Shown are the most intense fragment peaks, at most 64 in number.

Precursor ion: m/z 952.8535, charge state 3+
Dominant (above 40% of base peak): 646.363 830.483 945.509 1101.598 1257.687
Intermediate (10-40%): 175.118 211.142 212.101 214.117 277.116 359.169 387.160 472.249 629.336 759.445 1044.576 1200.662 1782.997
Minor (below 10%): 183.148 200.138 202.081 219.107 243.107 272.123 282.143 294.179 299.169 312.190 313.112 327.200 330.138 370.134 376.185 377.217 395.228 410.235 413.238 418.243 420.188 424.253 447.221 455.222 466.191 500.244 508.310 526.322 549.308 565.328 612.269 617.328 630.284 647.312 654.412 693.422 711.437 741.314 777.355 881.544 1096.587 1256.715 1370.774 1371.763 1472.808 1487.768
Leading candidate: SNQGLFEVAKPLTTLGVGVDAIPNFIR (confidence 99%)
Molecular formula: C130H210N34O38 | Matched intensity: 85% | Bond coverage: 17 of 26 | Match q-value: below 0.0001 | Protein match: Conserved protein/domain typically associated with flavoprotein oxygenase DIM6/NTAB family-like protein (Fjoh_1593, A5FJK1) | Protein's organism: Flavobacterium johnsoniae | Order taken from the database: S1-N2, E7-K10, P11-T14, N24-I26
Assignments:
ion	m/z
y1	175.118
internal-PL-CO	183.148
internal-AK	200.138
b2	202.081
internal-PL	211.142
internal-PN	212.101
internal-GVG	214.117
internal-NQ	243.107
internal-GVD	272.123
internal-FE	277.116
internal-PLT-H2O	294.179
internal-QGL	299.169
internal-PLT	312.190
b3-NH3	313.112
internal-LGVG	327.200
b3	330.138
internal-PNF	359.169
b4-NH3	370.134
internal-FEV	376.185
b4	387.160
internal-PLTT	413.238
y3-NH3	418.243
internal-GLFE	447.221
a5	472.249
b5	500.244
internal-PLTTL	526.322
y4	549.308
y5-NH3	629.336
b6-NH3	630.284
y5	646.363
b6	647.312
y6	759.445
y7	830.483
y8	945.509
y9	1044.576
y10	1101.598
y11	1200.662
y12	1257.687
y13	1370.774
y17	1782.997

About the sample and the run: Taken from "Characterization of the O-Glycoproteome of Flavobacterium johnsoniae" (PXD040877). The sample originates from Flavobacterium johnsoniae UW101. Recorded for this sample: strain: UW101; material: soluble fraction; extract: SDS-PAGE gel bands, trypsin digest. Proteins were digested with trypsin. Instrument for these spectra: Orbitrap Fusion Lumos.